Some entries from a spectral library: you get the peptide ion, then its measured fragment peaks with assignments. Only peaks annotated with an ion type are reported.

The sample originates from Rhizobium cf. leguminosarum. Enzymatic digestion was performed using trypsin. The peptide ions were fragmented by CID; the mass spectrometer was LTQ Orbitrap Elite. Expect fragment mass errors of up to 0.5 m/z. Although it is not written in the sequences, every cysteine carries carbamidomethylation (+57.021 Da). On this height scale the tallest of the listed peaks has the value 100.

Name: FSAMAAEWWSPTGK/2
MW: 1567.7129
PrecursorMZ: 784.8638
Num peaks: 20
402.1 48 y4
489.2 100 y5
667.8 14 y12++
675.3 54 y6
708.3 32 b7
861.4 73 y7
862.4 16 y7 iso1
894.3 40 b8
895.3 13 b8 iso1
990.4 64 y8
991.4 19 y8 iso1
1061.5 90 y9
1062.5 48 y9 iso1
1080.4 80 b9
1081.4 16 b9 iso1
1132.5 43 y10
1133.7 15 y10 iso1
1149.5 20 b10-H2O
1167.5 48 b10
1168.6 13 b10 iso1
Conf.: 0.99

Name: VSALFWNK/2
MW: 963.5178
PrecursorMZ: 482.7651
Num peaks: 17
186.9 28 b2
240.0 29 b3-H2O
261.0 5 y2
371.2 20 b4
447.2 30 y3
448.0 11 y3 iso1
473.7 65 precursor-H2O++
518.2 22 b5
594.2 91 y4
595.2 21 y4 iso1
704.4 8 b6
707.3 42 y5
708.3 22 y5 iso1
778.4 100 y6
779.4 28 y6 iso1
865.4 35 y7
866.4 9 y7 iso1
Conf.: 0.99

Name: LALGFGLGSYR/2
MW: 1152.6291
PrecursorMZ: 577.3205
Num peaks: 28
185.0 6 b2
298.1 5 b3
400.1 5 y7++
425.1 14 y3
474.2 10 a5
476.1 6 y9-H2O++
482.1 60 y4
485.1 100 y9++
502.1 29 b5
503.2 5 b5 iso1
521.2 9 y10++
531.2 5 a6
559.2 13 b6
568.3 37 precursor-H2O++
595.2 11 y5
644.3 9 a7
652.3 64 y6
653.2 18 y6 iso1
672.3 21 b7
673.3 5 b7 iso1
729.5 6 b8
799.3 34 y7
800.4 10 y7 iso1
856.4 58 y8
857.5 16 y8 iso1
969.4 28 y9
970.5 12 y9 iso1
1040.5 5 y10
Conf.: 0.99

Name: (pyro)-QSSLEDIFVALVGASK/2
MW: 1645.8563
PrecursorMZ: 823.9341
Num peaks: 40
362.0 61 y4
371.0 9 a4
399.0 19 b4
461.1 32 y5
510.2 8 b5-H2O
528.0 17 b5
574.3 69 y6
575.2 16 y6 iso1
627.4 11 y7-H2O
643.2 88 b6
645.3 69 y7
646.1 23 y7 iso1
728.3 10 a7
744.4 58 y8
745.3 11 y8 iso1
756.3 78 b7
757.2 19 b7 iso1
814.8 10 precursor-H2O++
873.5 13 y9-H2O
891.5 100 y9
892.4 36 y9 iso1
903.2 78 b8
904.2 20 b8 iso1
1002.4 82 b9
1003.4 24 b9 iso1
1004.5 23 y10
1005.4 8 y10 iso1
1073.4 67 b10
1074.5 21 b10 iso1
1119.6 33 y11
1120.4 24 y11 iso1
1186.5 47 b11
1187.5 19 b11 iso1
1248.7 16 y12
1285.7 52 b12
1286.6 33 b12 iso1
1342.6 39 b13
1343.6 26 b13 iso1
1413.8 20 b14
1414.6 12 b14 iso1
Conf.: 0.99

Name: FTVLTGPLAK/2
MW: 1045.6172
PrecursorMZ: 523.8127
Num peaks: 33
218.0 3 y2
231.0 15 b2-H2O
330.0 39 b3-H2O
348.0 12 b3
390.7 9 y8-H2O++
399.6 8 y8++
428.2 14 y4
429.2 4 y4 iso1
433.2 19 a4
450.2 4 y9++
461.2 24 b4
462.2 6 b4 iso1
485.2 74 y5
486.2 19 y5 iso1
514.7 100 precursor-H2O++
534.2 5 a5
544.2 24 b5-H2O
545.2 7 b5-H2O iso1
562.3 20 b5
563.2 7 b5 iso1
586.3 78 y6
587.3 21 y6 iso1
601.2 5 b6-H2O
602.3 2 b6-H2O iso1
619.2 7 b6
620.2 3 b6 iso1
699.3 67 y7
700.4 21 y7 iso1
798.5 71 y8
799.4 33 y8 iso1
899.5 5 y9
900.5 8 b9
901.5 3 b9 iso1
Conf.: 0.99